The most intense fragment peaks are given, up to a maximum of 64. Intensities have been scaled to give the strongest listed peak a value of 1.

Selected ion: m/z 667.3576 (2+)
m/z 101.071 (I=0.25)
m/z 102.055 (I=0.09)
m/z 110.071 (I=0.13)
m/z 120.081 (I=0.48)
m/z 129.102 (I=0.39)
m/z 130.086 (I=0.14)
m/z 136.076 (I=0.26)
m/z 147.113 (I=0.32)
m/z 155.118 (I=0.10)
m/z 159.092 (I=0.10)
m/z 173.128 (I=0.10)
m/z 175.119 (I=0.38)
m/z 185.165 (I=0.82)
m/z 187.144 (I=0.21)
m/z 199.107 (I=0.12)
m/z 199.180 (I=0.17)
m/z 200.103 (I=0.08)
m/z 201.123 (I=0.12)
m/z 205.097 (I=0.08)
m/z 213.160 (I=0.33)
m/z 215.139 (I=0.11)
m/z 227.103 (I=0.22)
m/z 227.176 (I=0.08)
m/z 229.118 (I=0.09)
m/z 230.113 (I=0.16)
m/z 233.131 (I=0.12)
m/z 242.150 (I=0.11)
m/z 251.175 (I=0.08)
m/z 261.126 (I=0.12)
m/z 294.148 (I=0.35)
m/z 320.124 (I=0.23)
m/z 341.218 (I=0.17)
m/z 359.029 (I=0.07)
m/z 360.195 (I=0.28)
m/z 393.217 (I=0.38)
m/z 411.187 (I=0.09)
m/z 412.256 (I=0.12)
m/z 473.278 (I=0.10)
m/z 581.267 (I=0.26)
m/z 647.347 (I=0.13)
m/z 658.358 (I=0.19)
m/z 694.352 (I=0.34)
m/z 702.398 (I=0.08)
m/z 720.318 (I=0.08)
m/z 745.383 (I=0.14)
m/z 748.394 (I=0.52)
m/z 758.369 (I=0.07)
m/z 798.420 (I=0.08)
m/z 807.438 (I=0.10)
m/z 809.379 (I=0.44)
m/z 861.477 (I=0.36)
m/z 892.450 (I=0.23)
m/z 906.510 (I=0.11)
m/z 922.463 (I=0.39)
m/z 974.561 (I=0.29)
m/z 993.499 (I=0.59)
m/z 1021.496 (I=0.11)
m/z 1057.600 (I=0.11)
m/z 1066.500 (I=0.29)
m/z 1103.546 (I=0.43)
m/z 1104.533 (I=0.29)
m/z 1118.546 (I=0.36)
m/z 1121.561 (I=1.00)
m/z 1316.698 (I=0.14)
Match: VIQALDIYQDR (prob. 0.99)
Molecular formula: C59H96N16O19; Mass error: -2.3 ppm; Intensity explained: 45%; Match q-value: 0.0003; Neutral mass: 1332.701 Da; Order not shown by the fragments: V1-I2, Y8-D10
Peaks accounted for: 101.07 Imm-Q | 136.08 Imm-Y | 175.12 y1 | 185.17 a2 | 200.10 internal QA | 201.12 internal LD-CO | 213.16 b2 | 229.12 internal LD | 242.15 internal IQ | 341.22 b3 | 412.26 b4 | 581.27 y4 | 658.36 precursor-H2O 2+ | 694.35 y5 | 809.38 y6 | 922.46 y7 | 993.50 y8 | 1103.55 y9-H2O | 1104.53 y9-NH3 | 1121.56 y9

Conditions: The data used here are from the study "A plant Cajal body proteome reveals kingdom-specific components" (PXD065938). Sample species: Nicotiana benthamiana. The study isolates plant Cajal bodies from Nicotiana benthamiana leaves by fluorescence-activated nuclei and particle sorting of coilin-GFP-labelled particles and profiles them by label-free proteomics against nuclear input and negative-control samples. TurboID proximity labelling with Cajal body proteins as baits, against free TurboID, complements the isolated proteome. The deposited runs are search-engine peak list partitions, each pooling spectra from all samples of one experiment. Protease used: trypsin. These are deconvoluted peaks, so an ion of higher charge, the precursor included, can appear at its 1+ m/z.